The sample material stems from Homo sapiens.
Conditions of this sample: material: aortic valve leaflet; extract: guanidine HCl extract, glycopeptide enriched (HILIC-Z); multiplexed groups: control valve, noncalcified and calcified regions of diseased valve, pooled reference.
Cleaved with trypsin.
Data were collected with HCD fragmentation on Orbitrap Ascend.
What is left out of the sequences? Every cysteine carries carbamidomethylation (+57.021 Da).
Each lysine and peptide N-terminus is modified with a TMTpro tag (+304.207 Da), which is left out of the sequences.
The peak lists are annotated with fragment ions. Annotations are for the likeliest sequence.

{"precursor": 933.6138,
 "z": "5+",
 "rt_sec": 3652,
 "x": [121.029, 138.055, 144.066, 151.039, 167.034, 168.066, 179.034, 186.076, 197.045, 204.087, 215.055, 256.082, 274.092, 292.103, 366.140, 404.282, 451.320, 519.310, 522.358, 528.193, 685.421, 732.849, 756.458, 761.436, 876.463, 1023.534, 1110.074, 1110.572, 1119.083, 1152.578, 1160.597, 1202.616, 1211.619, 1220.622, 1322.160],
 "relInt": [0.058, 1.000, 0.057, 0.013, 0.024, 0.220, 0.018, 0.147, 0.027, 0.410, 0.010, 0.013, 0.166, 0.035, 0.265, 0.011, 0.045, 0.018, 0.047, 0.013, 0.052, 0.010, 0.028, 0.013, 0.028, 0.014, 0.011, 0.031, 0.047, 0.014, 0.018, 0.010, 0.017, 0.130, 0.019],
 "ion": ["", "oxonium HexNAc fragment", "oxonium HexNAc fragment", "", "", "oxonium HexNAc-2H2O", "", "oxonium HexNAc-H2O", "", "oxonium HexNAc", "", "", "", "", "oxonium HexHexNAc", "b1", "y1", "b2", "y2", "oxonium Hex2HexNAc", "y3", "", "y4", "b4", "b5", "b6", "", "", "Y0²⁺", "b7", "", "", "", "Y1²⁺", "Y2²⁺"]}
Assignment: VDLEDFENNTAYAK plus an N-glycan near 2426 Da; its composition is open, taking the precursor as the M+1 isotope peak - probable